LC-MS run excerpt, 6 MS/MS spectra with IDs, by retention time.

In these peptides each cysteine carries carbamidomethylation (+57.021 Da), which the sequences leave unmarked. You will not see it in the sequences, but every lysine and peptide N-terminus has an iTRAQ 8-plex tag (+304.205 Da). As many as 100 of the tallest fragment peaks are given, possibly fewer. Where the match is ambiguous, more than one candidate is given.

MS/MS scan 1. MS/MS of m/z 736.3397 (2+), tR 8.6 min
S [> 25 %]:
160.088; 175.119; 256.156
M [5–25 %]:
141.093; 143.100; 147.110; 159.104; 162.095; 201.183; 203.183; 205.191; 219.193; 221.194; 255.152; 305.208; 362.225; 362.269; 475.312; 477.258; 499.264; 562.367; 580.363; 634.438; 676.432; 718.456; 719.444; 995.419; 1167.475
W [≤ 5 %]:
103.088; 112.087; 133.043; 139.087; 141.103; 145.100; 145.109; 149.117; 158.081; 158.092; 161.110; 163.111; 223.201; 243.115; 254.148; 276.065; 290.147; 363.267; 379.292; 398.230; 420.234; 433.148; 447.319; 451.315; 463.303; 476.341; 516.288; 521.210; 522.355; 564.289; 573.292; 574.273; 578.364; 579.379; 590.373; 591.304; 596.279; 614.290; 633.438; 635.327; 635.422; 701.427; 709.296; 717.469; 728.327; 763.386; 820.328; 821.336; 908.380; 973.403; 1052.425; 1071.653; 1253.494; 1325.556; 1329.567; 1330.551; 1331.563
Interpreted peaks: 175.119 = y1, 290.147 = y2, 521.210 = y4, 709.296 = y6, 908.380 = y8, 995.419 = y9, 477.258 = b2, 564.289 = b3, 635.327 = b4, 763.386 = b5, 158.092 = y1-NH3, 433.148 = y3-NH3, 820.328 = y7-NH3, 112.087 = R-NH3 immonium, 133.043 = C(cam) immonium, 821.336 = y7-NH3 13C
Plausible peptides: {"GDSAQSTACDR": "90%"}
Matched intensity: 15%
From protein: Placenta-specific protein 9 (PLAC9, Q5JTB6)
Protein positions: 31-41
Neutral mass: 1470.665 Da

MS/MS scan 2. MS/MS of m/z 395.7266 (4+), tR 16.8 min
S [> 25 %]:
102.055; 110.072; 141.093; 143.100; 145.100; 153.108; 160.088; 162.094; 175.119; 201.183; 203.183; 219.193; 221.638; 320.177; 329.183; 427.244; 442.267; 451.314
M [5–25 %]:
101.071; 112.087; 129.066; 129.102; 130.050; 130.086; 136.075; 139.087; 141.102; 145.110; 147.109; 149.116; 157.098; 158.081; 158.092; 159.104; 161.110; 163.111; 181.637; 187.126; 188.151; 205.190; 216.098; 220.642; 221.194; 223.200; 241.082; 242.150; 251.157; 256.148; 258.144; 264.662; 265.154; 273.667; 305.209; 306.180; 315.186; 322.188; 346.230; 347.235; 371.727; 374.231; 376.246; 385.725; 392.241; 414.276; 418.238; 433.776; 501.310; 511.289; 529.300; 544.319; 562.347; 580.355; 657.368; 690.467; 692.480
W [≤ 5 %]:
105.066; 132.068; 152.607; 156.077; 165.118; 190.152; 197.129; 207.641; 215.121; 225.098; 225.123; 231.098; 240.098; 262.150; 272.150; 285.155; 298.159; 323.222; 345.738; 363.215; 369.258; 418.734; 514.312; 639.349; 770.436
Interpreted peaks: 451.314 = y1, 580.355 = y2, 442.267 = b1, 221.638 = b1^2, 529.300 = b2, 265.154 = b2^2, 329.183 = b3^2, 770.436 = b4, 385.725 = b4^2, 562.347 = y2-H2O, 511.289 = b2-H2O, 256.148 = b2-H2O^2, 639.349 = b3-H2O, 320.177 = b3-H2O^2, 427.244 = b5-H2O^2, 414.276 = a1, 501.310 = a2, 101.071 = Q immonium, 102.055 = E immonium, 110.072 = H immonium, 305.209 = whole tag
Plausible peptides: {"HSQLTEEK": "99%"}
Matched intensity: 34%
From protein: Myosin-11 (MYH11, P35749)
Protein positions: 882-889
Neutral mass: 1578.877 Da

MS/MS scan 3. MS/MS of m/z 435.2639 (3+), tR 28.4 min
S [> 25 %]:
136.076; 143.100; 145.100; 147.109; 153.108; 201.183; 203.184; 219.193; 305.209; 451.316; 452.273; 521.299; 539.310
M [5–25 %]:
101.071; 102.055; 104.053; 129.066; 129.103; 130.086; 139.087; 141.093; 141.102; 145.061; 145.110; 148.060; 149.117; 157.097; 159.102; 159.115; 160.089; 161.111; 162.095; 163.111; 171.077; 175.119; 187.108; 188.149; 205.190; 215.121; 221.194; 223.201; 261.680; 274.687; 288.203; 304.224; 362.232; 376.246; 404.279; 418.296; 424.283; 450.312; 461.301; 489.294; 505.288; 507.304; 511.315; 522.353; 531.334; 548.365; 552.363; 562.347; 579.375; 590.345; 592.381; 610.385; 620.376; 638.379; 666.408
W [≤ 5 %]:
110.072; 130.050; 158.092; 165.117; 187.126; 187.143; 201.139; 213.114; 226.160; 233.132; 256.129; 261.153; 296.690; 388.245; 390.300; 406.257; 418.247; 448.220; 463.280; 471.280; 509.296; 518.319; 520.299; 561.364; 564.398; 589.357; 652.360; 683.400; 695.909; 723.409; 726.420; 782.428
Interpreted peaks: 451.316 = y1, 226.160 = y1^2, 522.353 = y2, 261.680 = y2^2, 579.375 = y3, 666.408 = y4, 452.273 = b1, 539.310 = b2, 638.379 = b3, 782.428 = b5, 561.364 = y3-H2O, 562.347 = y3-NH3, 418.247 = y6-NH3^2, 521.299 = b2-H2O, 620.376 = b3-H2O, 424.283 = a1, 511.315 = a2, 610.385 = a3, 305.209 = whole tag
Plausible peptides: {"FSVSGAK": "99%"}
Matched intensity: 34%
From protein: Neuroblast differentiation-associated protein AHNAK (AHNAK, Q09666)
Protein positions: 439-445
Neutral mass: 1302.770 Da

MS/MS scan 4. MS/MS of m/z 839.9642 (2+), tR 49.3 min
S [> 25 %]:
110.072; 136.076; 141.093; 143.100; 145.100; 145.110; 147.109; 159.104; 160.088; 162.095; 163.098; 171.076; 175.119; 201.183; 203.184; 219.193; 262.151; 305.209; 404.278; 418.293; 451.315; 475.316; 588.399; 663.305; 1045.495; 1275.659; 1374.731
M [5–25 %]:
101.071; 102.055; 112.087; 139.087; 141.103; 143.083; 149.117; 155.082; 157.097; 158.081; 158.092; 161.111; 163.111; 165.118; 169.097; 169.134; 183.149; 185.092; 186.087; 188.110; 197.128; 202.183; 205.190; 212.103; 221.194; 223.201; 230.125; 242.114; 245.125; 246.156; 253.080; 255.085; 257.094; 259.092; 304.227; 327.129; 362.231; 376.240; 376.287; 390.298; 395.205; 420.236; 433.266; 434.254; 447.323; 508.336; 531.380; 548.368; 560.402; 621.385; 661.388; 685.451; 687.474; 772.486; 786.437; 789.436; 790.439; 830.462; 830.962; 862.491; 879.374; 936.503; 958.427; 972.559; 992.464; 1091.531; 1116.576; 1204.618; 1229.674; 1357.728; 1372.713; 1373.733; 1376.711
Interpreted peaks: 175.119 = y1, 262.151 = y2, 663.305 = y6, 879.374 = y8, 992.464 = y9, 1091.531 = y10, 1204.618 = y11, 1275.659 = y12, 404.278 = b1, 475.316 = b2, 588.399 = b3, 687.474 = b4, 158.092 = y1-NH3, 245.125 = y2-NH3, 376.287 = a1, 447.323 = a2, 560.402 = a3, 830.962 = precursor-H2O^2, 101.071 = Q immonium, 112.087 = R-NH3 immonium
Plausible peptides: {"VALVITDGQTDSR": "99%"}
Matched intensity: 29%
From protein: Collagen alpha-1(XXVIII) chain (COL28A1, Q2UY09)
Protein positions: 898-910
Neutral mass: 1677.914 Da

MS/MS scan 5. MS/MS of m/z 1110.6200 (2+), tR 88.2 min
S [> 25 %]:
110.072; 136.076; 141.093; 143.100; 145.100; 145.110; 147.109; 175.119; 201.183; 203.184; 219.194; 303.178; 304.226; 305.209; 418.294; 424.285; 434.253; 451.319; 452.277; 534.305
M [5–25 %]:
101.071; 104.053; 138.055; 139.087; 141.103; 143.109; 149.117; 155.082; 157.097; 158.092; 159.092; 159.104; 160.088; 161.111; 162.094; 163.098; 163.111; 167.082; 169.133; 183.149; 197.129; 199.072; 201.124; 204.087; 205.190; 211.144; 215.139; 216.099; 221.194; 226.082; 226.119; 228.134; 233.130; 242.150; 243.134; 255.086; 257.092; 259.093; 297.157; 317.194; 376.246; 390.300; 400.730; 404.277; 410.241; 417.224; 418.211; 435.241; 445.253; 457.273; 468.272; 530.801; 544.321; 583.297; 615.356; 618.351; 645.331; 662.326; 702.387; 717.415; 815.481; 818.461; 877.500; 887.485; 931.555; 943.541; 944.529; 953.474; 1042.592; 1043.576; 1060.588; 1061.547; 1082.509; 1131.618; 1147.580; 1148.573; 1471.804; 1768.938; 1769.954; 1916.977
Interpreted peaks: 175.119 = y1, 435.241 = y3, 534.305 = y4, 1061.547 = y9, 1148.573 = y10, 1471.804 = y13, 1768.938 = y16, 452.277 = b1, 158.092 = y1-NH3, 417.224 = y3-H2O, 418.211 = y3-NH3, 618.351 = b3-H2O, 424.285 = a1, 104.053 = M immonium, 136.076 = Y immonium, 1769.954 = y16 13C
Plausible peptides: {"FPSLPILSPALMDVPYR": "90%"}
Matched intensity: 24%
From protein: Glycogen debranching enzyme (AGL, P35573)
Protein positions: 1053-1069
Neutral mass: 2219.225 Da

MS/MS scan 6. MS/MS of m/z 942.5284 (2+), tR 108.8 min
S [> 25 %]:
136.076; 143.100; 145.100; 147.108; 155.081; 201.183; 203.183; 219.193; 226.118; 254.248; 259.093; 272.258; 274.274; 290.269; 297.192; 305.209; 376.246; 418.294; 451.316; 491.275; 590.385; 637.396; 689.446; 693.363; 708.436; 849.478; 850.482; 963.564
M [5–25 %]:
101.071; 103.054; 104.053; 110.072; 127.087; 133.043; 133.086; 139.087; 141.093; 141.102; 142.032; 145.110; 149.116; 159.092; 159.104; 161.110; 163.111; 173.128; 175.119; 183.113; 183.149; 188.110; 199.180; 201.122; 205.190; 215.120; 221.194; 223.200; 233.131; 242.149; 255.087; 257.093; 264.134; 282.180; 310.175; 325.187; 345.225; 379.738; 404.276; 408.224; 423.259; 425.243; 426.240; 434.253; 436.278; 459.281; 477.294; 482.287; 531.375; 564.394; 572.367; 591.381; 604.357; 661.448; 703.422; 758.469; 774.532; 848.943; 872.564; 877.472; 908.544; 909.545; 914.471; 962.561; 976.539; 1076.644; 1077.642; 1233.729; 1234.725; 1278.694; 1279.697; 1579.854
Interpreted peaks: 175.119 = y1, 693.363 = y6, 376.246 = b1, 491.275 = b2, 604.357 = b3, 703.422 = b4, 850.482 = b5, 963.564 = b6, 1076.644 = b7, 305.209 = whole tag, 1077.642 = b7 13C
Plausible peptides: {"ADIVFLLDGSINFR": "90%"}
Matched intensity: 12%
From protein: Collagen alpha-3(VI) chain (COL6A3, P12111)
Protein positions: 1638-1651
Neutral mass: 1883.042 Da

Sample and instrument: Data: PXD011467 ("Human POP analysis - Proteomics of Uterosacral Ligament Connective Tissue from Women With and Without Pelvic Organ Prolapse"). Sample species: Homo sapiens. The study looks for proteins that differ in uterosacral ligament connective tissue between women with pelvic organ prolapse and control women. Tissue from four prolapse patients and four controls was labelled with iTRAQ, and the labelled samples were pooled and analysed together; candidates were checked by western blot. Recorded for this sample: material: uterosacral ligament connective tissue. For digestion, trypsin was used. Mass spectrometer used: Q Exactive.